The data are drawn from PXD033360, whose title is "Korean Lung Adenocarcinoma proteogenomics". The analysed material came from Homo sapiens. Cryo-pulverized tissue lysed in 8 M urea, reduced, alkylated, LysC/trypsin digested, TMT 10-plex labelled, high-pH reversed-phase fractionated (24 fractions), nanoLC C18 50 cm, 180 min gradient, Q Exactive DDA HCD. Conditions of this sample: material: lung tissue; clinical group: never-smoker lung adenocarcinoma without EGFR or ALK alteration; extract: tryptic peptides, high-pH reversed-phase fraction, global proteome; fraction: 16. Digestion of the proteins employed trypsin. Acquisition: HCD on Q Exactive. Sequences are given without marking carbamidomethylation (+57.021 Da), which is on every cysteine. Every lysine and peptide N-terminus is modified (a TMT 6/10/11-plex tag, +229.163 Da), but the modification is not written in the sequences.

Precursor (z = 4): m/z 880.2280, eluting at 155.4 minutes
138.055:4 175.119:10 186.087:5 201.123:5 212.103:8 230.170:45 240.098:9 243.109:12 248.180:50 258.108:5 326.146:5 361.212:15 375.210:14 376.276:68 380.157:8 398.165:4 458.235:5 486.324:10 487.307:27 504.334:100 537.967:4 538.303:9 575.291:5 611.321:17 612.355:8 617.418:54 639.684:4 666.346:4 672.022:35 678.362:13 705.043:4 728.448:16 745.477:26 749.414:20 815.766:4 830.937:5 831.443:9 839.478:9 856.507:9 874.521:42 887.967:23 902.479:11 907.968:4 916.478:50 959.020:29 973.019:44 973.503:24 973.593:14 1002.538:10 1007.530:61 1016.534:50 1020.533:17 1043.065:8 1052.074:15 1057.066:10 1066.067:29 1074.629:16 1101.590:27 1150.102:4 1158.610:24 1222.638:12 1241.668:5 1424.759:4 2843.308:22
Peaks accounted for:
| m/z | ion |
|---|---|
| 376.276 | y1 |
| 504.334 | y2 |
| 617.418 | y3 |
| 745.477 | y4 |
| 874.521 | y5 |
| 973.593 | y6 |
| 1074.629 | y7 |
| 612.355 | b4 |
| 749.414 | b5 |
| 375.210 | b5++ |
| 1020.533 | b8 |
| 575.291 | b9++ |
| 887.967 | b14++ |
| 916.478 | b15++ |
| 611.321 | b15+++ |
| 973.019 | b16++ |
| 1016.534 | b17++ |
| 1066.067 | b18++ |
| 1101.590 | b19++ |
| 1158.610 | b20++ |
| 1222.638 | b21++ |
| 486.324 | y2-H2O |
| 487.307 | y2-NH3 |
| 728.448 | y4-NH3 |
| 856.507 | y5-H2O |
| 907.968 | b15-NH3++ |
| 1007.530 | b17-H2O++ |
| 1057.066 | b18-H2O++ |
| 1150.102 | b20-NH3++ |
| 186.087 | AN internal |
| 201.123 | IS internal |
| 240.098 | EQ-H2O internal |
| 243.109 | NQ internal |
| 258.108 | EQ internal |
| 230.170 | cleaved tag |
Call: Q(-17.03)GTLHVGDEIREINGISVANQTVEQLQK, 0.70
Measured neutral mass: 3516.883 Da